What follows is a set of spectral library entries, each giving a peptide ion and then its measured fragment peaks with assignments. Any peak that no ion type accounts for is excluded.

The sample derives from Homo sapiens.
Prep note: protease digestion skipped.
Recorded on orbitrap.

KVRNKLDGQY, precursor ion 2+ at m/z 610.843
86.097	5	imm(L/I)
101.072	6	imm(Q)
136.076	15	imm(Y)
182.082	8	y1
292.130	8	y2-H2O
293.113	11	y2-NH3
301.114	3	internal DGQ
310.138	4	y2
350.135	5	y3-NH3
361.245	1	b6-H2O²⁺
367.162	3	y3
384.273	3	b3
419.249	2	b7-NH3²⁺
427.764	6	b7²⁺
456.277	1	b8²⁺
481.285	2	b4-NH3
626.409	5	b5
711.500	5	a6
739.498	14	b6
854.525	32	b7
911.542	11	b8
993.526	5	y8
1022.581	22	b9-NH3
1039.608	30	b9
1220.675	100	precursor
ID confidence: very strong, 99%